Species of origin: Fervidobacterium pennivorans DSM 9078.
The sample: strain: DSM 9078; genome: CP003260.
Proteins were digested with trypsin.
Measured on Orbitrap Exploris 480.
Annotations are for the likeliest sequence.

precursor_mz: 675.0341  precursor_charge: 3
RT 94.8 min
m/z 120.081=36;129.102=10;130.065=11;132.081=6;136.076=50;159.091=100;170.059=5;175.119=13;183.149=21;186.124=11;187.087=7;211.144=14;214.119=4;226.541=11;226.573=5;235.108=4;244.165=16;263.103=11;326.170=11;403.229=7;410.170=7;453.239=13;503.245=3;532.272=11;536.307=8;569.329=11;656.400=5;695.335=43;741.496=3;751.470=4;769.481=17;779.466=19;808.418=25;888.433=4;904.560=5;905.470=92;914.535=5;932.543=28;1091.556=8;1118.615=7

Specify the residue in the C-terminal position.
Arginine, written R.

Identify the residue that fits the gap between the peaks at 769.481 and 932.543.
The residue mass of tyrosine (Y) is 163.063, which matches the gap of 163.062.

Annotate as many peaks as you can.
175.12 y1; 403.23 y3; 532.27 y4; 695.34 y5; 808.42 y6; 905.47 y7; 453.24 y7(2+); 1091.56 y8; 656.40 b6; 769.48 b7; 932.54 b8; 1118.62 b9; 751.47 b7-H2O; 914.54 b8-H2O; 183.15 internal-PL-CO; 211.14 internal-PL; 503.25 internal-PLYE; 136.08 Imm-Y; 159.09 Imm-W

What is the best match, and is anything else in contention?
KLAIETLYWPLYEVER
Probability: 99%